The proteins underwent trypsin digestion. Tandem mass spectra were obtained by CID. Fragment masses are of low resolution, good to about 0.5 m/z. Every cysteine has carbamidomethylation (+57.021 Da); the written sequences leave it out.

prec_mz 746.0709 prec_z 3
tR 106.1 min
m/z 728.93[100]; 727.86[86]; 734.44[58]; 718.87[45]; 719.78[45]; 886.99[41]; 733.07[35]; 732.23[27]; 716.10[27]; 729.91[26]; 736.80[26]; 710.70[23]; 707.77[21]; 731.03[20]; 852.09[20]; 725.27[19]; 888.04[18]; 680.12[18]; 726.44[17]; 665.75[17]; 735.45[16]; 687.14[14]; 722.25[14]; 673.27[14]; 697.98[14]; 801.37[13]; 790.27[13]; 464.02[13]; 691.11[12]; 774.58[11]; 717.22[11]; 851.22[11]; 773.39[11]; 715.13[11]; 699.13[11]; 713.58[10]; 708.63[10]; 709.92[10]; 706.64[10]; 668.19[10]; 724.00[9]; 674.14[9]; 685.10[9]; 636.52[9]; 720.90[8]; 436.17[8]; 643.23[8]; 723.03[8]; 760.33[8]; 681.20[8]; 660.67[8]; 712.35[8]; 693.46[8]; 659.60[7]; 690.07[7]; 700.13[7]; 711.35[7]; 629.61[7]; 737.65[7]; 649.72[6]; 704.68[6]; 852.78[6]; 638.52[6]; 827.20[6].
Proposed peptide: (-17.03)-QPVGVVGAVTPWNFPLAMITR (90%)
Formula: C105H162N26O26S | Error: +1.5 ppm | Backbone bonds with an ion: 3 of 20 | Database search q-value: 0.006 | Observed mass: 2235.191 Da | Residues the ladder does not order: Q1-V5, V6-V9, T10-F14, P15-R21
Fragment matches:
- 673.27: y11++ or b8-H2O+
- 718.87: b14++
- 724.00: y12++
- 773.39: y13++ or b9-NH3+
- 801.37: y7+
- 886.99: y16++